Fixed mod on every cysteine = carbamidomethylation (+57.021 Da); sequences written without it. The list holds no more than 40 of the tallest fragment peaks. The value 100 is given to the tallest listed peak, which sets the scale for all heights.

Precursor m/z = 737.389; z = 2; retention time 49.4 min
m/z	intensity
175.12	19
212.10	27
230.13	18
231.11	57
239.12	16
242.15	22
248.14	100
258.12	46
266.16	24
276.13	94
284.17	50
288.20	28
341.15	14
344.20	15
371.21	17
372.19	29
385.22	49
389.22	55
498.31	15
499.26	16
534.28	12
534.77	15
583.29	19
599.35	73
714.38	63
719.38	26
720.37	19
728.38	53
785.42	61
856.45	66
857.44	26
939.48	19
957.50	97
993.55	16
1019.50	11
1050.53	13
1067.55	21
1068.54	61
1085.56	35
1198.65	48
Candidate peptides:
#1 QFIQTAAN[Deamidated]TITHK (prob. 99%)
Theoretical neutral mass: 1472.7623 Da
Assignments:
175.12	19	?
212.10	27	?
230.13	18	?
231.11	57	?
239.12	16	TH internal
242.15	22	IQ internal
248.14	100	a2
258.12	46	b2-H2O
266.16	24	y2-H2O
276.13	94	b2
284.17	50	y2
288.20	28	?
341.15	14	?
344.20	15	?
371.21	17	b3-H2O
372.19	29	b3-NH3
385.22	49	y3
389.22	55	b3
498.31	15	y4
499.26	16	b4-H2O
534.28	12	y10-H2O++
534.77	15	y10-NH3++
583.29	19	?
599.35	73	y5
714.38	63	y6
719.38	26	?
720.37	19	?
728.38	53	p-H2O++
785.42	61	y7
856.45	66	y8
857.44	26	?
939.48	19	?
957.50	97	y9
993.55	16	?
1019.50	11	?
1050.53	13	?
1067.55	21	y10-H2O
1068.54	61	y10-NH3
1085.56	35	y10
1198.65	48	y11

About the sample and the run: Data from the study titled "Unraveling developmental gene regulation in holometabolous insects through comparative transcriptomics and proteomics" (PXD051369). The sample is from Bombyx mori. Sample conditions: material: whole animal; time: pupa, day 3 post-pupation; stage: pupa. Protease for the digest: trypsin. Instrument = Orbitrap Exploris 480; fragmentation = HCD.